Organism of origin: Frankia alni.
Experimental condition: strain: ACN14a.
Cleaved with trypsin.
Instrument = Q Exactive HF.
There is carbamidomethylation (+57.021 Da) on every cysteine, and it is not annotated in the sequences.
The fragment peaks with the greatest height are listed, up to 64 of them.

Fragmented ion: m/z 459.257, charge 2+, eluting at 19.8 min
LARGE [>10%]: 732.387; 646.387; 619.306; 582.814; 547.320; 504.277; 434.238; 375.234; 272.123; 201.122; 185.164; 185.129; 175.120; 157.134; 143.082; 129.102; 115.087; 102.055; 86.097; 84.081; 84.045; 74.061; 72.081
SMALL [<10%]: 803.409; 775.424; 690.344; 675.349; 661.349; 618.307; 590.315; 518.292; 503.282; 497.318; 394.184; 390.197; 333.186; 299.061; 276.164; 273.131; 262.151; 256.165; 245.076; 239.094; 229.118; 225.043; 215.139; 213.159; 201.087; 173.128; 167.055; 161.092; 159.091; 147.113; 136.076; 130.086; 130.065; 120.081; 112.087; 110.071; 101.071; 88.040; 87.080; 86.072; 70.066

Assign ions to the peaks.
175.120 is y1 +R, 262.151 is y2 +S, 333.186 is y3 +A, 434.238 is y4 +T, 547.320 is y5 +L, 646.387 is y6 +V, 775.424 is y7 +E, 143.082 is b2 +AA, 272.123 is b3 +E, 115.087 is a2, 185.164 is int(VL-CO), 201.087 is int(AE), 201.122 is int(EV-CO), 213.159 is int(VL), 215.139 is int(LT), 229.118 is int(EV), 72.081 is imm. V, 74.061 is imm. T, 84.045 is imm. E-H2O, 86.097 is imm. L/I, 102.055 is imm. E, 112.087 is imm. R-NH3

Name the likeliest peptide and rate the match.
#1 AAEVLTASR 0.99
Probably mixed in: IRVQTSADEVTR, 3+, precursor 458.92. Ions: 276.164 is y2, 375.234 is y3, 497.318 is b4, 504.277 is y4, 619.306 is y5, 690.344 is y6